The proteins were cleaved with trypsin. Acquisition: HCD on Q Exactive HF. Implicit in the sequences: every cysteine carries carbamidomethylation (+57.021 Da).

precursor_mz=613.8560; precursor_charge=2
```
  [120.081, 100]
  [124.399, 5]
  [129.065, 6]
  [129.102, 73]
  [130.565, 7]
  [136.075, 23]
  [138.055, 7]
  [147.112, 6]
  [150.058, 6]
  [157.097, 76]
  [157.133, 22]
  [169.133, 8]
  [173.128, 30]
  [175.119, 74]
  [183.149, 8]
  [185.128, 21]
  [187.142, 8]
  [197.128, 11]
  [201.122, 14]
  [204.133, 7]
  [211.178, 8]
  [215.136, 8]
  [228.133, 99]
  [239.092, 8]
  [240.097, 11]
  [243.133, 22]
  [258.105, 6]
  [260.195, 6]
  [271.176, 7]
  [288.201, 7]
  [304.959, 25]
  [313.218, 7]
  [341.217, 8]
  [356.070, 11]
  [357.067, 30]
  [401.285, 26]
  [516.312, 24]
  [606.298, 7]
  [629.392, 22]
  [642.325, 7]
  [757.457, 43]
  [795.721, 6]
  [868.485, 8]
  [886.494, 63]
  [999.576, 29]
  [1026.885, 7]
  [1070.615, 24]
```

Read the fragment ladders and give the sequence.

The precursor at m/z 613.8560, charge 2+, has a neutral mass of 1225.697 Da.

y-ion series, C-terminus onward, starting at 19.018 (water plus a proton):
y1 175.119: +156.101 = R
y2 288.201: +113.082 = L/I
y3 401.285: +113.084 = L/I
y4 516.312: +115.027 = D
y5 629.392: +113.080 = L/I
y6 757.457: +128.065 = Q
y7 886.494: +129.037 = E
y8 999.576: +113.082 = L/I
y9 1070.615: +71.039 = A
Delta (MH+ - last y): 156.09 = possibly R, or G + V

b ladder, starting at 1.007 for a proton, read from the N-terminus:
b 157.097: +156.090 = possibly R, or G + V
b 228.133: +71.036 = A
b 341.217: +113.084 = L/I

These singly charged ions give only part of the sequence: <gap 156.090>ALEQLDLLR. Any L could be I.

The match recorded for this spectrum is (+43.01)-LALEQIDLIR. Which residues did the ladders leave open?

(+43.01)-L weighs 156.090, for the gap of 156.090.
The peptide's calculated mass is 1225.703 Da.

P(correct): 90%
Explained peaks: a1 = 129.102; b1 = 157.097; int. AL-CO = 157.133; y1 = 175.119; int. AL = 185.128; b2 = 228.133; int. EQ-H2O = 240.097; int. LE = 243.133; int. EQ = 258.105; y2-NH3 = 271.176; y2 = 288.201; b3 = 341.217; y3 = 401.285; y4 = 516.312; y5 = 629.392; y6 = 757.457; y7-H2O = 868.485; y7 = 886.494; y8 = 999.576; y9 = 1070.615